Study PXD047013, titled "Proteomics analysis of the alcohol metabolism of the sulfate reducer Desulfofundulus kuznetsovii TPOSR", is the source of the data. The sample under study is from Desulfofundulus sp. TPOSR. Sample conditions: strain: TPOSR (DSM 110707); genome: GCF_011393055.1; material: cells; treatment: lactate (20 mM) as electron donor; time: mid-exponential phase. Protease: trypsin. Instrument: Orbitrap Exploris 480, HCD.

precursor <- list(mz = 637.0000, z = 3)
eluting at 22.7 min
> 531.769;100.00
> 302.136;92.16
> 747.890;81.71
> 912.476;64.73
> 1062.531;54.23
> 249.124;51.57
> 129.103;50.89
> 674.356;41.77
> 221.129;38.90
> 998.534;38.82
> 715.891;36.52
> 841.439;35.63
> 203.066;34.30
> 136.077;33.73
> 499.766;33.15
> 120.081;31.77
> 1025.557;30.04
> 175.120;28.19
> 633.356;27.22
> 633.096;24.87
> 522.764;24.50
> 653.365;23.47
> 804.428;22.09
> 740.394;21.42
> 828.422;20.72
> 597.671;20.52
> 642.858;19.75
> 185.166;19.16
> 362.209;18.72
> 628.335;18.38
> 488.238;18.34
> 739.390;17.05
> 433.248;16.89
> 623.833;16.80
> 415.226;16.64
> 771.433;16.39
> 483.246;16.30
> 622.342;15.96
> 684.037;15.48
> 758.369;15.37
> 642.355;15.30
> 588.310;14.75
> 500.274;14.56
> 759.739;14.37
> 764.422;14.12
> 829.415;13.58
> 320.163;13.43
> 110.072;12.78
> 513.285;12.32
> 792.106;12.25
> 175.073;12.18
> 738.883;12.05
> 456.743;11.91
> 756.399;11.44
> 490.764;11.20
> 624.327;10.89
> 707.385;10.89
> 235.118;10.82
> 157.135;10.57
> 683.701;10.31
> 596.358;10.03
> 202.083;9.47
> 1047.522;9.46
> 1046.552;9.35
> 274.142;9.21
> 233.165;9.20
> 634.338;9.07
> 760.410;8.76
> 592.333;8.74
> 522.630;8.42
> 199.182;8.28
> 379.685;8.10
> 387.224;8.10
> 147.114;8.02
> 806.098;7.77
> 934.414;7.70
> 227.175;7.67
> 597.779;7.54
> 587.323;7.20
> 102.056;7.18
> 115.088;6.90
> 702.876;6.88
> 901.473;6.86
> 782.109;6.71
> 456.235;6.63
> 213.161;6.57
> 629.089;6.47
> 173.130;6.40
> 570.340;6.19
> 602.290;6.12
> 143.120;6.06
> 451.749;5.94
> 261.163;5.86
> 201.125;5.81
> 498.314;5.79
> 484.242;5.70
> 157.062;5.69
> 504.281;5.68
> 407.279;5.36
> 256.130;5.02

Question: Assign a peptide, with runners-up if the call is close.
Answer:
* SDVIFTALPHGHAM(ox)AVAR [firm]

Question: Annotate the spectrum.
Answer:
H immonium 110.07
F immonium 120.08
a2 175.07
y1 175.12
b2 203.07
a3 274.14
b3 302.14
internal-FTA 320.16
internal-IFT 362.21
a4 387.22
b4 415.23
internal-IFTA 433.25
y9²⁺ 483.25
y10²⁺ 531.77
y6-CH4SO 570.34
y11²⁺ 588.31
y12²⁺ 623.83
y6 634.34
y13-CH4SO²⁺ 642.36
y13-CH4SO²⁺ 13C 642.86
y13²⁺ 674.36
y14-CH4SO²⁺ 715.89
y14-H2O²⁺ 738.88
y14-H2O²⁺ 13C 739.39
y14²⁺ 747.89
y8-CH4SO 764.42
y15²⁺ 804.43
y8 828.42
y10-CH4SO 998.53
y10 1062.53

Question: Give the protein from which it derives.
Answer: N-acetyl-gamma-glutamyl-phosphate reductase (argC, A0A1M6J209, Desulfofundulus thermosubterraneus), residues 75 to 92.